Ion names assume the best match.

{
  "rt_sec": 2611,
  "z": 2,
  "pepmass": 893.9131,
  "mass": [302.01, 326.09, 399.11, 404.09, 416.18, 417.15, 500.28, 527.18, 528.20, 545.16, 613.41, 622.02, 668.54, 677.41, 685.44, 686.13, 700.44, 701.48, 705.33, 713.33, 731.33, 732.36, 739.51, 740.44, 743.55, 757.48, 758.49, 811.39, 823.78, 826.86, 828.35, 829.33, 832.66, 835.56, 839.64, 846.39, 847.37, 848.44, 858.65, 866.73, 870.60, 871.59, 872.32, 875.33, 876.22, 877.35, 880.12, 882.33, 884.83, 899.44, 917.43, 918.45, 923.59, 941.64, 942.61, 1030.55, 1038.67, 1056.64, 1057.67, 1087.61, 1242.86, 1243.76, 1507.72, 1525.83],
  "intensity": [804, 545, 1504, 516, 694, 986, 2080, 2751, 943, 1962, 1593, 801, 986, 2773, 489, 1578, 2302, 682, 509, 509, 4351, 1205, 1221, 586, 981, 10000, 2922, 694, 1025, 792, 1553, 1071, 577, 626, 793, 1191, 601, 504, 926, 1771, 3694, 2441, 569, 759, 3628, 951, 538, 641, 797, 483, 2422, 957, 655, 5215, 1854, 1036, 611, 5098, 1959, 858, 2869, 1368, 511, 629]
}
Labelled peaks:
y(4) 500.28
y(5) 613.41
y(6) 700.44
y(7) 757.48
y(8) 870.60
y(9) 941.64
y(10) 1056.64
y(11) 1242.86
y(11)++ 622.02
y(12)++ 686.13
y(13)++ 743.55
y(14)++ 823.78
b(3) 417.15
b(4) 545.16
b(5) 731.33
b(6) 846.39
b(7) 917.43
b(8) 1030.55
b(9) 1087.61
b(13) 1525.83
y(7)-H2O 739.51
y(9)-H2O 923.59
y(10)-H2O 1038.67
b(3)-H2O 399.11
b(4)-H2O 527.18
b(5)-H2O 713.33
b(6)-H2O 828.35
b(7)-H2O 899.44
b(13)-H2O 1507.72
y(6) isotope 701.48
b(5) isotope 732.36
y(7) isotope 758.49
b(6) isotope 847.37
y(8) isotope 871.59
b(7) isotope 918.45
y(9) isotope 942.61
y(10) isotope 1057.67
y(11) isotope 1243.76
Call: (+27.99)-IC(+57.02)DQWDALGSLTHSR - fairly high, 85%
Mods: formylation on the N-terminus and carbamidomethylation on C2; Molecular formula: C75H115N23O26S; Error: +0.7 ppm; Matched intensity: 75%; Cleavages seen: 12 of 14; From protein: Alpha-actinin-4 (ACTN4, O43707); Location: 498-512; Species: Homo sapiens; Observed mass: 1785.812 Da

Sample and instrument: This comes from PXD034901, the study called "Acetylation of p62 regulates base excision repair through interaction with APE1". Species sampled: Homo sapiens. Sample details: material: cells; genotype: Flag-p62 K264Q (acetylation-mimic) expression; treatment: pull-down bait Flag-p62-K264Q; extract: Flag-M2 affinity purification. Digestion was done with trypsin. The peptide ions were fragmented by CID; the mass spectrometer was LTQ Orbitrap Elite. The fragment scans are low resolution (about ±0.5 m/z).